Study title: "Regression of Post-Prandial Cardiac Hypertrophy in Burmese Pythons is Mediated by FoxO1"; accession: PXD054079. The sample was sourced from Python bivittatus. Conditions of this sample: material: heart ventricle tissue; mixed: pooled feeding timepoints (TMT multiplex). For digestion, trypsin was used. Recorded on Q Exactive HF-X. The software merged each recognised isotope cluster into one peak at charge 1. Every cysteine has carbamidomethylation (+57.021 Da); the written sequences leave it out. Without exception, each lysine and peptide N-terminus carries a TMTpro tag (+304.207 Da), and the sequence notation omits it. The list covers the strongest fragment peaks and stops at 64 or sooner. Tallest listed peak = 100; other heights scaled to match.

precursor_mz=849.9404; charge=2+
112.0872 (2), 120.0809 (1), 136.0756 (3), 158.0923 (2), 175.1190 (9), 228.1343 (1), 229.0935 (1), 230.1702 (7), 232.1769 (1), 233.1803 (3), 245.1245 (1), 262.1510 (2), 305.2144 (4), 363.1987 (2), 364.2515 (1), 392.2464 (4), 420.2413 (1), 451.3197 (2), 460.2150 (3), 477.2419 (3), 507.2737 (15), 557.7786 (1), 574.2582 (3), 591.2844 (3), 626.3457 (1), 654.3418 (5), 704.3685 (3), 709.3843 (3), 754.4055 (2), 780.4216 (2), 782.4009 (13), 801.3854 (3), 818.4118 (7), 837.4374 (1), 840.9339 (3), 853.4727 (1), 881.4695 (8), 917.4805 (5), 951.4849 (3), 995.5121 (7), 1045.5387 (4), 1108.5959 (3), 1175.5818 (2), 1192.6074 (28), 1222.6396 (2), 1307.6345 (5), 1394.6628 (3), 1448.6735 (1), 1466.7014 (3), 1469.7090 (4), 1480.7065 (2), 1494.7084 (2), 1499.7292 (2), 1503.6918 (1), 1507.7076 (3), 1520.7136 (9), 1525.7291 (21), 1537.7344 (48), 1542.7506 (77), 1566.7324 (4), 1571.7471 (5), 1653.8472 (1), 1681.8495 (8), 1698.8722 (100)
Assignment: SDFQVNLNNTSR
How sure: confident
Next best: none in contention
Elemental formula: C65[13C]7H116N20[15N]2O25
Cleavages seen: 11 of 11
Taxon: Python bivittatus
Residues the ladder does not order: none
Annotation: 112.0872 = immonium R-NH3; 120.0809 = immonium F; 158.0923 = y1-NH3+; 175.1190 = y1+; 245.1245 = y2-NH3+; 262.1510 = y2+; 305.2144 = intact tag; 363.1987 = y3+; 364.2515 = a1+; 392.2464 = b1+; 460.2150 = y4-NH3+; 477.2419 = y4+; 507.2737 = b2+; 574.2582 = y5-NH3+; 591.2844 = y5+; 626.3457 = a3+; 654.3418 = b3+; 704.3685 = y6+; 754.4055 = a4+; 782.4009 = b4+; 801.3854 = y7-NH3+; 818.4118 = y7+; 840.9339 = parent-H2O++; 853.4727 = a5+; 881.4695 = b5+; 917.4805 = y8+; 995.5121 = b6+; 1045.5387 = y9+; 1108.5959 = b7+; 1175.5818 = y10-NH3+; 1192.6074 = y10+; 1222.6396 = b8+; 1307.6345 = y11+; 1698.8722 = parent+